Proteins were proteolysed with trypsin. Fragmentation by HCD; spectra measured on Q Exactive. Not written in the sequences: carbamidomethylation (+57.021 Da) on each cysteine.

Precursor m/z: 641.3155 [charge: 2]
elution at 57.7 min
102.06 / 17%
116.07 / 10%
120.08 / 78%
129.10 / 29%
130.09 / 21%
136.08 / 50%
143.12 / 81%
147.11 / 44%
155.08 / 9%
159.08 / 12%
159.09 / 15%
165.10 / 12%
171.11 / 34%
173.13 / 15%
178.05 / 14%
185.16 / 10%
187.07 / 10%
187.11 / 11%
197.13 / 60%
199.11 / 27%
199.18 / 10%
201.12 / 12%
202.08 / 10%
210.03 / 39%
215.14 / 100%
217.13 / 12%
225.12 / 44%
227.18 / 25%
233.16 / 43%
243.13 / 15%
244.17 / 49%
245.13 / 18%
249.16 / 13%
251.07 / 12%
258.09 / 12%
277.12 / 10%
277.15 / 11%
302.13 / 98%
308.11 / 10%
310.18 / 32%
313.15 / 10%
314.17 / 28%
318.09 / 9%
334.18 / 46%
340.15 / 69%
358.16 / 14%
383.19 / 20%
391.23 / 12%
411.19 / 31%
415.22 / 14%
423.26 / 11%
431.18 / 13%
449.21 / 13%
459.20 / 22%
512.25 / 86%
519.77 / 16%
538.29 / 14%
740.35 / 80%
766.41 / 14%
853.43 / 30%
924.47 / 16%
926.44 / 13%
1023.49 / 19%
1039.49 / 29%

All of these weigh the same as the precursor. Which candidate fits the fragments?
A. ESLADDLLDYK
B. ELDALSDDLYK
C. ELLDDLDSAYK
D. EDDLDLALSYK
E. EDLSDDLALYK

B
Matched b and y ions stand at 4 for A, 10 for B, 4 for C, 2 for D and 5 for E.

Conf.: near certain
Labelled peaks: 147.11 = y1; 310.18 = y2; 423.26 = y3; 538.29 = y4; 740.35 = y6; 853.43 = y7; 924.47 = y8; 1039.49 = y9; 243.13 = b2; 358.16 = b3; 129.10 = y1-18; 130.09 = y1-17; 225.12 = b2-18; 340.15 = b3-18; 411.19 = b4-18; 102.06 = a1; 215.14 = a2; 318.09 = internal SDD; 431.18 = internal LSDD; 136.08 = imm. Y